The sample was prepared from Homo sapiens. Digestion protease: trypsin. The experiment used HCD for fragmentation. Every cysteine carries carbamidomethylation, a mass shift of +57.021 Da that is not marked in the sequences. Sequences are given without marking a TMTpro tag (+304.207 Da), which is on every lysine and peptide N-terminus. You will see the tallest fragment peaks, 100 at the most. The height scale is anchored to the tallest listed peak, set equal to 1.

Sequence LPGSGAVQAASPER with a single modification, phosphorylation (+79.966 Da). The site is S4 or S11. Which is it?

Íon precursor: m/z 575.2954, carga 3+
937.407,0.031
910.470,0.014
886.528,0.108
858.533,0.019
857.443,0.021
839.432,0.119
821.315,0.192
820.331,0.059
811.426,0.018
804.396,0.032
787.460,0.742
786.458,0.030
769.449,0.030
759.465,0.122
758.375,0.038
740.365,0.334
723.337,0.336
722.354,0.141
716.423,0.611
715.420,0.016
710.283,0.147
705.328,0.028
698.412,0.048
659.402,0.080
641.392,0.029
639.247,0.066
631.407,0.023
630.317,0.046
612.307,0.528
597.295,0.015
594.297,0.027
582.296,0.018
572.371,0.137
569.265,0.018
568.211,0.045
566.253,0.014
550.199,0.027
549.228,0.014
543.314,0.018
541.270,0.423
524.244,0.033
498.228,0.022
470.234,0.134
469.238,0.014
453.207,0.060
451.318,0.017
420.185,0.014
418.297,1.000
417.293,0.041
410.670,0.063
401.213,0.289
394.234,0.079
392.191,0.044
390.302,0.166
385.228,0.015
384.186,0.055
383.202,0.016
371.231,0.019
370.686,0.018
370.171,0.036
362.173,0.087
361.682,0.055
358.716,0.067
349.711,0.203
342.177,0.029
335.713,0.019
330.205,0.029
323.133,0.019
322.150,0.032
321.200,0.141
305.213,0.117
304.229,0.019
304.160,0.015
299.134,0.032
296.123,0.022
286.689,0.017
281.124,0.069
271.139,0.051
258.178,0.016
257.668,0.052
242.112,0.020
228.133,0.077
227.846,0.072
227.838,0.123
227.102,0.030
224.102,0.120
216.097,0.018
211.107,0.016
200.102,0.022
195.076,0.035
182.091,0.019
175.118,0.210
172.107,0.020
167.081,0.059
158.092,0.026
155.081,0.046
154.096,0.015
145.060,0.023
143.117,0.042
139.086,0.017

The modification resides on S11; written in full, LPGSGAVQAAS(+79.97)PER. Judged by y6 at 710.283, b5 at 716.423 and b6 at 787.460, the fit is to S11 and not to S4.

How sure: confident, 99%
Marked peaks: 145.060 GS internal, 155.081 PG internal, 158.092 y1-NH3, 172.107 QA-CO internal, 175.118 y1, 200.102 QA internal, 216.097 SGA internal, 224.102 PGS-H2O internal, 227.102 PE internal, 228.133 VQ internal, 242.112 PGS internal, 271.139 y5-H3PO4++, 299.134 PGSG internal, 304.160 y2, 305.213 whole tag, 370.171 PGSGA internal, 370.686 y7-H3PO4++, 383.202 y3-H2O, 384.186 y3-NH3, 390.302 a1, 401.213 y3, 410.670 y7-H2O++, 418.297 b1, 469.238 PGSGAV internal, 470.234 y4-H3PO4, 541.270 y5-H3PO4, 550.199 y4-H2O, 568.211 y4, 572.371 b3, 612.307 y6-H3PO4, 631.407 a4, 639.247 y5, 641.392 b4-H2O, 659.402 b4, 698.412 b5-H2O, 710.283 y6, 716.423 b5, 740.365 y7-H3PO4, 759.465 a6, 769.449 b6-H2O, 787.460 b6, 820.331 y7-H2O, 821.315 y7-NH3, 839.432 y8-H3PO4, 858.533 a7, 886.528 b7, 910.470 y9-H3PO4, 937.407 y8